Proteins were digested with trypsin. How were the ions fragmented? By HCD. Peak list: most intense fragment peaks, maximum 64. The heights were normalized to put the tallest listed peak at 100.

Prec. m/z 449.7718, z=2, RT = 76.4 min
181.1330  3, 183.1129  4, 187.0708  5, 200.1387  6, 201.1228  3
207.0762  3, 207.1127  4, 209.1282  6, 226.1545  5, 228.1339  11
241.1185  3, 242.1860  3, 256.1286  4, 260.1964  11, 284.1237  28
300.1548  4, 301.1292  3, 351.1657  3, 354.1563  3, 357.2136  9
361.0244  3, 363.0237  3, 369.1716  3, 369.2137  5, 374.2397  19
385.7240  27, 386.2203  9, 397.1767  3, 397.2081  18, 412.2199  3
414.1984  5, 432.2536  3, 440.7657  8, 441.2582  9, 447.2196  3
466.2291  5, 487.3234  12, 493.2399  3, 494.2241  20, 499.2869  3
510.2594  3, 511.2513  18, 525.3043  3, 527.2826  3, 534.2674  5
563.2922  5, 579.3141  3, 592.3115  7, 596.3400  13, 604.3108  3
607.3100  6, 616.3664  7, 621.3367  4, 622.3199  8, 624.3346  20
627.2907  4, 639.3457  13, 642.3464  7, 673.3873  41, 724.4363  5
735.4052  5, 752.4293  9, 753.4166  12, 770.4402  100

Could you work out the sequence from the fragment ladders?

With m/z 449.7718 and charge 2+, the precursor has a neutral mass of 897.529 Da.

y ladder, read from the C-terminal end, beginning with water plus a proton (19.018):
y2 260.1964: +241.1786 = a gap that may be K + L/I (this step gives no order)
y3 374.2397: +114.0433 = N
y4 487.3234: +113.0837 = L/I
y5 616.3664: +129.0430 = E
y6 673.3873: +57.0209 = G
y7 770.4402: +97.0529 = P
End of the y ladder to MH+: 128.10 = K

b ladder as read from the N-terminus, with a proton (1.007) as the base:
b2 226.1545: +225.1472 = a gap that may be K + P (this step gives no order)
b ion 412.2199: +186.0654 = a gap that may be W, or A + D, or E + G (this step gives no order)
b ion 525.3043: +113.0844 = L/I
b ion 639.3457: +114.0414 = N
b ion 752.4293: +113.0836 = L/I
How far from the last b ion to MH+ minus water? 128.10 = K

The match is KPGELNLK (calculated mass 897.528 Da). The masses do not tell L from I, so that choice is not read from the ladders.

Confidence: 0.99
Explained peaks:
  187.0708 int GE
  200.1387 int LN-CO
  209.1282 b_2-NH3
  226.1545 b_2
  228.1339 int LN
  242.1860 y_2-H2O
  260.1964 y_2
  284.1237 int PGE
  300.1548 int GEL
  357.2136 y_3-NH3
  374.2397 y_3
  385.7240 y_7²⁺
  397.2081 int PGEL
  412.2199 b_4
  414.1984 int GELN
  440.7657 parent-H2O²⁺
  441.2582 parent-NH3²⁺
  487.3234 y_4
  511.2513 int PGELN
  525.3043 b_5
  616.3664 y_5
  621.3367 b_6-H2O
  622.3199 b_6-NH3
  624.3346 int PGELNL
  639.3457 b_6
  673.3873 y_6
  724.4363 a_7
  735.4052 b_7-NH3
  752.4293 b_7
  753.4166 y_7-NH3
  770.4402 y_7